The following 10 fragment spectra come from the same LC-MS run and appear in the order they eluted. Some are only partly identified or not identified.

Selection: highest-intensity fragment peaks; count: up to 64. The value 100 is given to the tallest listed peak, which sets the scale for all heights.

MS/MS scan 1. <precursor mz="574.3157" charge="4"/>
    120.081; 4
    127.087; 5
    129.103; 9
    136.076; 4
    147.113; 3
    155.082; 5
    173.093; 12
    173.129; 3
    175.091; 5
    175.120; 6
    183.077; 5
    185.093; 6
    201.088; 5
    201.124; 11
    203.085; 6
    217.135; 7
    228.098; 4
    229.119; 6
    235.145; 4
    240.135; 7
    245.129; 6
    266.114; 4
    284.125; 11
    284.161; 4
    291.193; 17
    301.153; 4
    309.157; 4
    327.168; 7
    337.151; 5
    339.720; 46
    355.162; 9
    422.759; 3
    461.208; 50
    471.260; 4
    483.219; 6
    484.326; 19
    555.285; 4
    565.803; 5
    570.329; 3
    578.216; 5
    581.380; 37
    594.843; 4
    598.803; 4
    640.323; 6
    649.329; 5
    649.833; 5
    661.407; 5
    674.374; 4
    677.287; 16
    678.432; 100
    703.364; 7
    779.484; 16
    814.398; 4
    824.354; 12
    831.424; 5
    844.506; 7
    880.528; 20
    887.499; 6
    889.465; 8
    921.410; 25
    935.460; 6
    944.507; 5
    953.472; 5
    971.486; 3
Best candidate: EATAQKPTGSVGSTVTTPPPLVR 0.90
Fragment assignments:
  175.120 y1
  484.326 y4
  581.380 y5
  291.193 y5(2+)
  678.432 y6
  339.720 y6(2+)
  779.484 y7
  880.528 y8
  201.088 b2
  971.486 b10
  661.407 y6-NH3
  183.077 b2-H2O
  284.125 b3-H2O
  355.162 b4-H2O
  483.219 b5-H2O
  953.472 b10-H2O
  555.285 b12-H2O(2+)
  598.803 b13-H2O(2+)
  649.329 b14-H2O(2+)
  173.093 a2
  173.129 internal-TV-CO
  201.124 internal-TV
  301.153 internal-TAQ
  649.833 b14-H2O(2+) iso1

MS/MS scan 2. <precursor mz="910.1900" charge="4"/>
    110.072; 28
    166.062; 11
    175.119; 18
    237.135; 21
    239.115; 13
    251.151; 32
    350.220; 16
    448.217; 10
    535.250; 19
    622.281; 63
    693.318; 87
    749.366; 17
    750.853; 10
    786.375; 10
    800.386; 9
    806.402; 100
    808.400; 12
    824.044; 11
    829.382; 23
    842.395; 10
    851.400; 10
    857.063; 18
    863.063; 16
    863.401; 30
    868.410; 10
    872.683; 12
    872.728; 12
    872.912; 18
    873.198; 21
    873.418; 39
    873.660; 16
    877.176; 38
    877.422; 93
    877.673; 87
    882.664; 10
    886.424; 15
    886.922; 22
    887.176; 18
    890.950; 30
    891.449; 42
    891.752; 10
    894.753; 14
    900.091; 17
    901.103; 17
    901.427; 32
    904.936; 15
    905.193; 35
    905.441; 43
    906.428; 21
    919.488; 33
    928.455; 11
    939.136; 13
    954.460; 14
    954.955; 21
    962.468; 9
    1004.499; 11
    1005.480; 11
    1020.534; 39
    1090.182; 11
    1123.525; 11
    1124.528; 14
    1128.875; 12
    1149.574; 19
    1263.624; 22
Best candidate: (+42.01)-LHSFESHKDEIFQVQWSPHNETILASSGTDR 0.90
Fragment assignments:
  175.119 y1
  448.217 y4
  535.250 y5
  622.281 y6
  693.318 y7
  806.402 y8
  919.488 y9
  1020.534 y10
  1149.574 y11
  1263.624 y12
  749.366 y14(2+)
  877.422 y23(3+)
  1123.525 b9
  873.418 b21(3+)
  110.072 imm. H
  1124.528 b9 iso1

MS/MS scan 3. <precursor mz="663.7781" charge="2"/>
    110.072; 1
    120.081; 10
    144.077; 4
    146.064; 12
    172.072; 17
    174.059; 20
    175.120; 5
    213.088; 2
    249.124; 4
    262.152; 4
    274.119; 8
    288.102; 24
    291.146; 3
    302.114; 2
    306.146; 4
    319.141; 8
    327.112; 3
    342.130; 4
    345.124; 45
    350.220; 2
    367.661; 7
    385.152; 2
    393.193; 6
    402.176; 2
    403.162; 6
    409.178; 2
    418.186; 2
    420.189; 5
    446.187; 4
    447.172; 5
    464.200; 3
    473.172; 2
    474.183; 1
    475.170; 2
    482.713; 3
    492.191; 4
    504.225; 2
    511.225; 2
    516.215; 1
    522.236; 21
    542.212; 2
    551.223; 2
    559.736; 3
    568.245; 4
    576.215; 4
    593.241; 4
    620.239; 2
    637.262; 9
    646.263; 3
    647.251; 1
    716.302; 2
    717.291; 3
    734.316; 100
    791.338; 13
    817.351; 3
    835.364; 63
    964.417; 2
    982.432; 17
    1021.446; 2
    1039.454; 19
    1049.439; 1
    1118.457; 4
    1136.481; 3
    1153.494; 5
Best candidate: (+42.01)-MNGFTPDEMSR 0.99
Fragment assignments:
  175.120 y1
  262.152 y2
  393.193 y3
  522.236 y4
  637.262 y5
  734.316 y6
  367.661 y6(2+)
  835.364 y7
  418.186 y7(2+)
  982.432 y8
  1039.454 y9
  1153.494 y10
  174.059 b1
  288.102 b2
  345.124 b3
  492.191 b4
  593.241 b5
  504.225 y4-H2O
  620.239 y5-NH3
  716.302 y6-H2O
  717.291 y6-NH3
  817.351 y7-H2O
  409.178 y7-H2O(2+)
  964.417 y8-H2O
  482.713 y8-H2O(2+)
  1021.446 y9-H2O
  511.225 y9-H2O(2+)
  1136.481 y10-NH3
  568.245 y10-H2O(2+)
  327.112 b3-H2O
  474.183 b4-H2O
  475.170 b4-NH3
  576.215 b5-NH3
  146.064 a1
  464.200 a4
  144.077 internal-NG-CO
  172.072 internal-NG
  213.088 internal-PD
  249.124 internal-FT
  306.146 internal-GFT
  319.141 internal-NGF
  342.130 internal-PDE
  420.189 internal-NGFT
  473.172 internal-PDEM
  120.081 imm. F

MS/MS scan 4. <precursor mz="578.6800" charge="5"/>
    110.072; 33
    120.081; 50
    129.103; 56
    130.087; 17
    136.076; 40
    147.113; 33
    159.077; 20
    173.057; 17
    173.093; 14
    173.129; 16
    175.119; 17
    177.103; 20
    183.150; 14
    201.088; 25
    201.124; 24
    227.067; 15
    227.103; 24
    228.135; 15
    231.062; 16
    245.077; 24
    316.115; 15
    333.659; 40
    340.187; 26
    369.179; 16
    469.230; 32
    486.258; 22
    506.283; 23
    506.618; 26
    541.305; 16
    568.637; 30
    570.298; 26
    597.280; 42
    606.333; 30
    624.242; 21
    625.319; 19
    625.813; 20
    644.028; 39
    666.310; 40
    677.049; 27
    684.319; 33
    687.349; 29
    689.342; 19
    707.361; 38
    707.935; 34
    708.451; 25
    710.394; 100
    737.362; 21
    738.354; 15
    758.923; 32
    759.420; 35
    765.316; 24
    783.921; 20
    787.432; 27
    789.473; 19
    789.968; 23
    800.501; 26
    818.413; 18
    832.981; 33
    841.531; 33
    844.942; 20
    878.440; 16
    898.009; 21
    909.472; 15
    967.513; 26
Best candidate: (+42.01)-IGEEQSAEDAEDGPPELLFIHGGHTAK 0.90
Fragment assignments:
  147.113 y1
  570.298 y6
  707.361 y7
  967.513 y9
  710.394 y13(2+)
  758.923 y14(2+)
  506.283 y14(3+)
  787.432 y15(2+)
  844.942 y16(2+)
  909.472 y17(2+)
  129.103 y1-H2O
  130.087 y1-NH3
  201.124 y2-NH3
  316.115 internal-GEE
  340.187 internal-PEL
  110.072 imm. H
  120.081 imm. F
  506.618 y14(3+) iso1
  759.420 y14(2+) iso1

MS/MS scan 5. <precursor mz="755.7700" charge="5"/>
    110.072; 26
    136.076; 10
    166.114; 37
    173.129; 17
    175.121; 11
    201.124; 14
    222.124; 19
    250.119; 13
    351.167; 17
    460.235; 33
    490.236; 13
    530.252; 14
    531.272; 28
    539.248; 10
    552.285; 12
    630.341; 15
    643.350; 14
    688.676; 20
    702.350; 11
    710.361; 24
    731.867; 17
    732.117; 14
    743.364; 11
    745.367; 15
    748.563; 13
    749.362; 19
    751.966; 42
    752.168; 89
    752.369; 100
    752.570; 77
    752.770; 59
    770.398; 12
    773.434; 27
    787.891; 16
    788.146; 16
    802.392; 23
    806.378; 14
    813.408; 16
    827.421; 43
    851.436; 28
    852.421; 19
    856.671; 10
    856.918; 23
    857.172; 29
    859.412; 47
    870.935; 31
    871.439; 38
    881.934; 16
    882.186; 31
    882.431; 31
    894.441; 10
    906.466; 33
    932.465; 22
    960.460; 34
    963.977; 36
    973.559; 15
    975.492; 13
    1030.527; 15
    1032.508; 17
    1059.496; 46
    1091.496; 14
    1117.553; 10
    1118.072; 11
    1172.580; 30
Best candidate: LHTFESHKDEIFQVHWSPHNETILASSGTDRR 0.90
Fragment assignments:
  175.121 y1
  166.114 y2(2+)
  710.361 y13(2+)
  827.421 y15(2+)
  870.935 y16(2+)
  963.977 y17(2+)
  1032.508 y18(2+)
  688.676 y18(3+)
  813.408 y21(3+)
  932.465 y24(3+)
  752.168 precursor-H2O(5+)
  752.369 precursor-NH3(5+)
  110.072 imm. H
  752.570 precursor-NH3(5+) iso1
  752.770 precursor-NH3(5+) iso2
  871.439 y16(2+) iso1

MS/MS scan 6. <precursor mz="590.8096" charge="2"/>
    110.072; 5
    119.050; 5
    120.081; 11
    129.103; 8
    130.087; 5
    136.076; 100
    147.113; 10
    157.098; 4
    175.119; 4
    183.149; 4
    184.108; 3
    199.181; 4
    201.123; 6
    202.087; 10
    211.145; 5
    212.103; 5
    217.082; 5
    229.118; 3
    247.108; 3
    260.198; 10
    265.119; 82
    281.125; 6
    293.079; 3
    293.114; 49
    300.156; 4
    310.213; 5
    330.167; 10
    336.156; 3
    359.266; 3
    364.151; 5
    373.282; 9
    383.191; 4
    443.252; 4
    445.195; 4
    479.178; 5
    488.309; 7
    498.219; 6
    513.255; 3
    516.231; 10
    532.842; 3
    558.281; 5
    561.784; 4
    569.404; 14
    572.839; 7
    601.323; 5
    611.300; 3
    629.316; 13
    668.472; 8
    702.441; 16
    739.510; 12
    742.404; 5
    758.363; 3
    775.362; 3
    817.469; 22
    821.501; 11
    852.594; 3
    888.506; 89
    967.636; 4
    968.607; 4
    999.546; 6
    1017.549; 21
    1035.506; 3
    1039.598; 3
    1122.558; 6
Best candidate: YQ(+0.98)ADITDLLK 0.99
Fragment assignments:
  147.113 y1
  260.198 y2
  373.282 y3
  488.309 y4
  702.441 y6
  817.469 y7
  888.506 y8
  1017.549 y9
  293.114 b2
  364.151 b3
  479.178 b4
  129.103 y1-H2O
  130.087 y1-NH3
  999.546 y9-H2O
  265.119 a2
  336.156 a3
  201.123 internal-DI-CO
  217.082 internal-TD
  229.118 internal-DI
  300.156 internal-ADI
  330.167 internal-DIT
  443.252 internal-ITDL
  445.195 internal-DITD
  136.076 imm. Y

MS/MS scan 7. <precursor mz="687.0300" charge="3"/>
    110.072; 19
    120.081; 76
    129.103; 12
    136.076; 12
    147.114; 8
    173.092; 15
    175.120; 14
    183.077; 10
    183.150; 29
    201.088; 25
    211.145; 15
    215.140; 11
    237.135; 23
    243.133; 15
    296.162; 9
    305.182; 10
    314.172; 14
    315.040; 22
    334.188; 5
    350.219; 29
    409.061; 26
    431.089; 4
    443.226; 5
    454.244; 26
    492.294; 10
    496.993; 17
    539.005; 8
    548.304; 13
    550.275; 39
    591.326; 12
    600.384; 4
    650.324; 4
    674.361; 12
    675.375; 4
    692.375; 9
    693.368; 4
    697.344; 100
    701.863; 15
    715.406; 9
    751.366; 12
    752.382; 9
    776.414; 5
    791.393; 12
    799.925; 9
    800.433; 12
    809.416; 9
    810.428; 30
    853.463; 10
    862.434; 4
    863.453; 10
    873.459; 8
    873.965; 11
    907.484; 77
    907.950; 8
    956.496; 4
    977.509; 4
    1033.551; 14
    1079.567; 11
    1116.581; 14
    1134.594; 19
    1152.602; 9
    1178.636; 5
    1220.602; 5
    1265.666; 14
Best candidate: EALFPVHSVATPIFGNGFR 0.99
Fragment assignments:
  175.120 y1
  550.275 y5
  697.344 y6
  810.428 y7
  907.484 y8
  454.244 y8(2+)
  1079.567 y10
  1178.636 y11
  1265.666 y12
  701.863 y13(2+)
  799.925 y15(2+)
  873.459 y16(2+)
  201.088 b2
  314.172 b3
  1152.602 b11
  183.077 b2-H2O
  296.162 b3-H2O
  443.226 b4-H2O
  776.414 b7-H2O
  1033.551 b10-H2O
  1134.594 b11-H2O
  173.092 a2
  183.150 internal-PI-CO
  211.145 internal-PI
  237.135 internal-VH
  334.188 internal-PVH
  591.326 internal-PVHSVA
  110.072 imm. H
  120.081 imm. F
  800.433 y15(2+) iso1
  873.965 y16(2+) iso1

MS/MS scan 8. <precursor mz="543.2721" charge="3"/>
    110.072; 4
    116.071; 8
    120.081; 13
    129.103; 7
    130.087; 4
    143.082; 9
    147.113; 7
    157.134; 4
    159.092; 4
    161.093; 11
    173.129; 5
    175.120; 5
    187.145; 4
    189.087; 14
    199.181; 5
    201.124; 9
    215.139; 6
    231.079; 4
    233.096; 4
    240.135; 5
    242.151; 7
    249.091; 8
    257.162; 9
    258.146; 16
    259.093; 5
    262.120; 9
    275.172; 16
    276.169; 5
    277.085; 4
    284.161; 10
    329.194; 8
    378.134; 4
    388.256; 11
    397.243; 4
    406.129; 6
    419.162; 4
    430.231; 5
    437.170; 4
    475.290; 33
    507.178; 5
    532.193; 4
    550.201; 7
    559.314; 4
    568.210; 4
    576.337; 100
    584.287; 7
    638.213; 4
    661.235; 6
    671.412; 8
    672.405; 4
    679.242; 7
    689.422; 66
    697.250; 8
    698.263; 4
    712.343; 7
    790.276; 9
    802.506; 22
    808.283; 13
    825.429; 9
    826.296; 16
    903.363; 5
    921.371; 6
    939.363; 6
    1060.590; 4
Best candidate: STM(+15.99)TMEELLTSLQK 0.95
Fragment assignments:
  147.113 y1
  275.172 y2
  388.256 y3
  475.290 y4
  576.337 y5
  689.422 y6
  802.506 y7
  1060.590 y9
  189.087 b2
  437.170 b4
  568.210 b5
  697.250 b6
  826.296 b7
  129.103 y1-H2O
  130.087 y1-NH3
  257.162 y2-H2O
  258.146 y2-NH3
  559.314 y5-NH3
  671.412 y6-H2O
  419.162 b4-H2O
  550.201 b5-H2O
  679.242 b6-H2O
  808.283 b7-H2O
  921.371 b8-H2O
  161.093 a2
  173.129 internal-SL-CO
  187.145 internal-LT-CO
  201.124 internal-SL
  215.139 internal-LT
  231.079 internal-TM(+15.99)-H2O
  233.096 internal-TM
  242.151 internal-LQ
  249.091 internal-TM(+15.99)
  259.093 internal-EE
  430.231 internal-TSLQ

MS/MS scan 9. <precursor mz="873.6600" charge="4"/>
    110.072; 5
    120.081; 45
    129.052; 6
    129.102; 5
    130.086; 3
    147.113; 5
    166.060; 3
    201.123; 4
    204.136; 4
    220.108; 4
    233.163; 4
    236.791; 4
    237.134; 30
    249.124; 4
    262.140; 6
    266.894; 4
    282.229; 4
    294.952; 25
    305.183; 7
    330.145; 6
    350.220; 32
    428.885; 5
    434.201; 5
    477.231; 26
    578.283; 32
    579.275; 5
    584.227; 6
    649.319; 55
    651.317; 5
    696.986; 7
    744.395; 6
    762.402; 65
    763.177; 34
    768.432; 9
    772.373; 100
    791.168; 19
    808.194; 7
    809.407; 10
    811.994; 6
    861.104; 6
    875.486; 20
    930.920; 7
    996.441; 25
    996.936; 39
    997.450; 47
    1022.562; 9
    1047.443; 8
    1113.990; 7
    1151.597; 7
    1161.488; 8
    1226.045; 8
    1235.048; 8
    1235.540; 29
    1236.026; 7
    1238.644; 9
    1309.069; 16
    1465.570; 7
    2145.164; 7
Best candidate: PSHLVDAHTAEVN(+0.98)C(+57.02)LSFNPYSEFILATGSADK 0.50; or PSHLVDAHTAEVNC(+57.02)LSFN(+0.98)PYSEFILATGSADK 0.40
The peaks do not settle the modification site.
Fragment assignments under the best match:
  147.113 y1
  262.140 y2
  477.231 y5
  578.283 y6
  762.402 y8
  875.486 y9
  1022.562 y10
  1151.597 y11
  1238.644 y12
  649.319 b6
  997.450 b18(2+)
  1235.540 b22(2+)
  1309.069 b23(2+)
  129.102 y1-H2O
  130.086 y1-NH3
  744.395 y8-H2O
  201.123 internal-LS
  350.220 internal-HLV
  110.072 imm. H
  120.081 imm. F

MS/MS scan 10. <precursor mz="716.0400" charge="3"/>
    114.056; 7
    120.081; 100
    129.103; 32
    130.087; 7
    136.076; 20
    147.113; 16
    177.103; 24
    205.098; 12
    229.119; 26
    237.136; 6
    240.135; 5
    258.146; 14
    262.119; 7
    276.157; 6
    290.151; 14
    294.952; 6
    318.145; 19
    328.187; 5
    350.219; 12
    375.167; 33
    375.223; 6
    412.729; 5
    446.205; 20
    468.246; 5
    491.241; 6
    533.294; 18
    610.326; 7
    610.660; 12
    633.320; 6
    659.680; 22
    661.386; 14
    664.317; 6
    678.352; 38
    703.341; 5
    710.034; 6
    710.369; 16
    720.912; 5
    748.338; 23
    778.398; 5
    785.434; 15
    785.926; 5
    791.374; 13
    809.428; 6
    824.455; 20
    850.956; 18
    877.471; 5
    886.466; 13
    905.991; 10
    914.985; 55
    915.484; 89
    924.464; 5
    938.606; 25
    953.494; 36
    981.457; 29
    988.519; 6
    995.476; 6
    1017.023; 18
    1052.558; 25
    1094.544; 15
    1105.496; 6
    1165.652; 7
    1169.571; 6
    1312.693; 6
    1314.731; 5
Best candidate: (+42.01)-AGFGAMEKFLVEYKSAVEK 0.90
Fragment assignments:
  147.113 y1
  276.157 y2
  375.223 y3
  533.294 y5
  661.386 y6
  824.455 y7
  412.729 y7(2+)
  953.494 y8
  1052.558 y9
  1165.652 y10
  1312.693 y11
  720.912 y12(2+)
  785.434 y13(2+)
  850.956 y14(2+)
  886.466 y15(2+)
  914.985 y16(2+)
  610.326 y16(3+)
  988.519 y17(2+)
  1017.023 y18(2+)
  678.352 y18(3+)
  114.056 b1
  318.145 b3
  375.167 b4
  446.205 b5
  981.457 b9
  1094.544 b10
  129.103 y1-H2O
  130.087 y1-NH3
  258.146 y2-H2O
  468.246 y8-H2O(2+)
  877.471 y15-H2O(2+)
  905.991 y16-H2O(2+)
  290.151 a3
  710.034 precursor-H2O(3+)
  710.369 precursor-NH3(3+)
  177.103 internal-GF-CO
  205.098 internal-GF
  229.119 internal-VE
  262.119 internal-GFG
  120.081 imm. F
  136.076 imm. Y
  610.660 y16(3+) iso1
  915.484 y16(2+) iso1

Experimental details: Derived from Homo sapiens. The enzyme used for digestion was trypsin. Method used for fragmentation: HCD.